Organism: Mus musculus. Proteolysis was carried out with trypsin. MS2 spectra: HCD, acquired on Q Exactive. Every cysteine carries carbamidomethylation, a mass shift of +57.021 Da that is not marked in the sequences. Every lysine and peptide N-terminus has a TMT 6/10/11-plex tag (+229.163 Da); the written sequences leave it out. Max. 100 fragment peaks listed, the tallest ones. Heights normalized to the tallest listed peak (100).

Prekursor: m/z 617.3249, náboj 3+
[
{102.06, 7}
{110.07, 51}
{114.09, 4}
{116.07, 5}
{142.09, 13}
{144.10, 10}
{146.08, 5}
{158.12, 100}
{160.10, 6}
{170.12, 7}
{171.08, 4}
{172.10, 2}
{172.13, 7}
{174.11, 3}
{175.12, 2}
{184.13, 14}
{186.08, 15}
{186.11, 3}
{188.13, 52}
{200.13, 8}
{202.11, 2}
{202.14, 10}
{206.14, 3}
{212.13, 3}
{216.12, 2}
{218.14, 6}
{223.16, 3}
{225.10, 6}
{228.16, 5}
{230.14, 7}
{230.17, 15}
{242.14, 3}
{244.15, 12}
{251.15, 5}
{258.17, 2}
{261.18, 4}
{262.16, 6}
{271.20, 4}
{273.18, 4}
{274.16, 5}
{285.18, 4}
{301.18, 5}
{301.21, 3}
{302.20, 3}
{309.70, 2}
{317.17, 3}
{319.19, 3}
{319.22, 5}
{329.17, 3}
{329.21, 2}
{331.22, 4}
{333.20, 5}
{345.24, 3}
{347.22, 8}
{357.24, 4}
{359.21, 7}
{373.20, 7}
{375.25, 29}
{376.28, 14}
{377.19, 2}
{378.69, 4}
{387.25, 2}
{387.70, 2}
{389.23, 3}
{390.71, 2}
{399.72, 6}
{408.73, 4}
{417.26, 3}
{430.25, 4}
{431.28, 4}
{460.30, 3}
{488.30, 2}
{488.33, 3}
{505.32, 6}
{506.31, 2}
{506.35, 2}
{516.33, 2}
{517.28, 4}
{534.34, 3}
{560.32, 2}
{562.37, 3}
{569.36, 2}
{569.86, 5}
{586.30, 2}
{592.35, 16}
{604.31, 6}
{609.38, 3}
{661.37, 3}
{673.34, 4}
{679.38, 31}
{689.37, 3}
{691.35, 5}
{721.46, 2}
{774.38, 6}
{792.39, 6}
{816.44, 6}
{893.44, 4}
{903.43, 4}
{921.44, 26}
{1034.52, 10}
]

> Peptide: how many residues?
Its length is 13 residues.

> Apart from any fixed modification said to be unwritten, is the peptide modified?
No, nothing to report.

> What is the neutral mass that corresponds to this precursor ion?
1848.953 Da, calculated as (m/z − 1.00728) × 3.

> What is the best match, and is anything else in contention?
- EASSSTELHSSEK 99%

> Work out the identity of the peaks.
[(376.28, "y1"), (505.32, "y2"), (592.35, "y3"), (679.38, "y4"), (816.44, "y5"), (408.73, "y5(2+)"), (359.21, "b1"), (430.25, "b2"), (517.28, "b3"), (604.31, "b4"), (691.35, "b5"), (792.39, "b6"), (921.44, "b7"), (1034.52, "b8"), (244.15, "y2-H2O(2+)"), (661.37, "y4-H2O"), (399.72, "y5-H2O(2+)"), (774.38, "b6-H2O"), (903.43, "b7-H2O"), (331.22, "a1"), (893.44, "a7"), (102.06, "E immonium"), (110.07, "H immonium"), (230.17, "tag ion")]

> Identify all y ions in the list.
y1, y2, y3, y4 and y5.

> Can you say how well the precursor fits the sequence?
Calculated m/z: 617.3230; error: +3.1 ppm.

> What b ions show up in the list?
b1, b2, b3, b4, b5, b6, b7 and b8.